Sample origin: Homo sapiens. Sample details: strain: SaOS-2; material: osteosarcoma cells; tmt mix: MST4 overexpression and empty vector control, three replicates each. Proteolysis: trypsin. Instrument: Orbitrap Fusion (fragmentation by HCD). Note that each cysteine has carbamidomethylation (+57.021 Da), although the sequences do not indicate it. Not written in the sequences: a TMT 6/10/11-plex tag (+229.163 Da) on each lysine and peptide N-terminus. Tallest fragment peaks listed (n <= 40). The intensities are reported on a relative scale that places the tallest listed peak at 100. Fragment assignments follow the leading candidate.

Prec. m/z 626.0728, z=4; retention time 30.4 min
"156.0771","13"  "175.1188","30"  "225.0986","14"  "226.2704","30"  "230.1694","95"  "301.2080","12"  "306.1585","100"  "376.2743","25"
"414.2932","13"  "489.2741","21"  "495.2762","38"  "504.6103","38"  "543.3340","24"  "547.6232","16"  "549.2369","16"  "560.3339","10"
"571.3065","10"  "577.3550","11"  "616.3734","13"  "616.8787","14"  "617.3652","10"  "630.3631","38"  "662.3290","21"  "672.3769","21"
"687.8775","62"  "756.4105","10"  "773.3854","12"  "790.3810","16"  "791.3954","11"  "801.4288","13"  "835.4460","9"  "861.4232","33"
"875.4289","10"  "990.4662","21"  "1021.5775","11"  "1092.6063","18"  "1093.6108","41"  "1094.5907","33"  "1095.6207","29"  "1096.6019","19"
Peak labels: {"175.1188": "y1 +R", "306.1585": "y2 +M", "549.2369": "y4 +QD", "662.3290": "y5 +I", "790.3810": "y6 +Q", "861.4232": "y7 +A", "990.4662": "y8 +E", "301.2080": "b1 +A", "414.2932": "b2 +L", "543.3340": "b3 +E", "672.3769": "b4 +E", "801.4288": "b5 +E", "630.3631": "b7++ +TK", "687.8775": "b8++ +N[Deamidated]", "756.4105": "b9++ +H", "504.6103": "b9+++", "547.6232": "b10+++ +E", "571.3065": "b11+++ +A", "791.3954": "y11-H2O++", "230.1694": "tag ion"}
Top hit: ALEEETKN[Deamidated]HEAQIQDMR (98%)
Formula: C99[13C]8H175N27[15N]2O37S
Calculated mass: 2500.2633 Da
Precursor mass error: -0.5 ppm
Share of listed intensity explained: 61%
Protein: Myosin-10 (MYH10, P35580)
Protein's organism: Homo sapiens
Precursor neutral mass: 2500.262 Da
Order not fixed by the main ion series: T6-K7, Q14-D15